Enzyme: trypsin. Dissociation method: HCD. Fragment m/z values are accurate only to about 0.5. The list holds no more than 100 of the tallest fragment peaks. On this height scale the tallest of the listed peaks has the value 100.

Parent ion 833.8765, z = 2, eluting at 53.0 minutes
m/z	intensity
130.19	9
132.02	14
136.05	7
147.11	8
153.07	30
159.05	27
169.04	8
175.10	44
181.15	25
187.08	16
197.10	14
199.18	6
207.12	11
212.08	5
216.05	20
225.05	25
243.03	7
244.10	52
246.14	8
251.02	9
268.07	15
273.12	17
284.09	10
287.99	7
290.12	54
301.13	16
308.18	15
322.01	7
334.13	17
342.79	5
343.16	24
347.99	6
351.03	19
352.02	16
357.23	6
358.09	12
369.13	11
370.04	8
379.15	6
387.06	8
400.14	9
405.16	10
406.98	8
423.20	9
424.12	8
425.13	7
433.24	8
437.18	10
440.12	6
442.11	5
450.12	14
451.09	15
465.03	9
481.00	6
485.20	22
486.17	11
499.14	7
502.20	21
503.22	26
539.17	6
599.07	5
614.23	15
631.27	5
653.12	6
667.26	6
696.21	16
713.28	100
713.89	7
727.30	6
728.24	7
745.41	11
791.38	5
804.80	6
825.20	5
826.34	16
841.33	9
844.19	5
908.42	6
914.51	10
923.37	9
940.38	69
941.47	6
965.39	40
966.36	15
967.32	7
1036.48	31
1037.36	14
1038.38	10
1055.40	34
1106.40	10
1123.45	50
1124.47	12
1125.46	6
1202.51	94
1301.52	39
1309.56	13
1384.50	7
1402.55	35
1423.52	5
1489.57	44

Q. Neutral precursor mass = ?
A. It is 1665.738 Da, since (m/z − 1.00728) × 2 gives that value.

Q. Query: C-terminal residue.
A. Lysine, written K.

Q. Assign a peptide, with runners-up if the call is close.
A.
  GWNWSAGYNQC(cam)PVK [very strong, 99%]

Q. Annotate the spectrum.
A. 244.10 -> b2; 1123.45 -> y10; 965.39 -> y8; 1036.48 -> y9; 159.05 -> Imm-W; 503.22 -> y4; 343.16 -> y3; 485.20 -> y4-H2O; 216.05 -> a2; 966.36 -> y8 isotope; 614.23 -> b5-NH3 or y5-NH3; 1037.36 -> y9 isotope; 1309.56 -> y11; 358.09 -> b3; 1124.47 -> y10 isotope; 745.41 -> y6; 147.11 -> y1; 246.14 -> y2; 136.05 -> Imm-Y; 728.24 -> y6-NH3; 908.42 -> y7; 727.30 -> y6-H2O; 1423.52 -> y12

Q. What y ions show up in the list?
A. y1, y2, y3, y4, y6, y7, y8, y9, y10, y11 and y12.